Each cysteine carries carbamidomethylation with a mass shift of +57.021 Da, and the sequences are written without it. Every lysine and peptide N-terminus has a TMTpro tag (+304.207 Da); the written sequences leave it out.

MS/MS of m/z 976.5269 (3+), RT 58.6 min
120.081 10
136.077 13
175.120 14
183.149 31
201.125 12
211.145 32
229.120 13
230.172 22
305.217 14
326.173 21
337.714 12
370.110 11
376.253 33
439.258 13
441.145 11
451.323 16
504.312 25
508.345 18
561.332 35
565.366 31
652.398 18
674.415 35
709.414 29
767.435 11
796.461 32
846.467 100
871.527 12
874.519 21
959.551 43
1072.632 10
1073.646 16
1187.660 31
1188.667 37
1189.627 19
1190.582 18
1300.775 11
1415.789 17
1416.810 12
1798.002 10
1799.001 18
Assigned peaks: 451.32 (y_1); 508.35 (y_2); 565.37 (y_3); 652.40 (y_4); 709.41 (y_5); 796.46 (y_6); 376.25 (b_1); 504.31 (b_2); 561.33 (b_3); 674.42 (b_4); 846.47 (b_6); 959.55 (b_7); 1072.63 (b_8); 1187.66 (b_9); 1415.79 (b_11); 183.15 (int(PL-CO)); 201.13 (int(DI-CO)); 211.15 (int(PL)); 229.12 (int(DI)); 326.17 (int(IDP)); 439.26 (int(IDPL)); 136.08 (imm. Y); 305.22 (intact tag); 1188.67 (b_9 isotope)
Plausible peptides:
1. AQGLGDIIDIDPLIDDYSGSGGK, probability 99%
PTMs: only the fixed ones
Share of listed intensity explained: 74%
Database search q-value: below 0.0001
Species: Mus musculus
Residues whose order the peaks leave open: G5-D6, I10-D11, P12-Y17

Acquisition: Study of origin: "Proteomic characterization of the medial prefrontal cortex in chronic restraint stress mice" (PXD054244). Sample source (organism): Mus musculus. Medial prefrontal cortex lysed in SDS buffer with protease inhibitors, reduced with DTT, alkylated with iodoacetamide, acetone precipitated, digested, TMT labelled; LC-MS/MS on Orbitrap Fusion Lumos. The sample: material: medial prefrontal cortex. Proteins were subjected to digestion with trypsin. Instrument used: Orbitrap Fusion Lumos.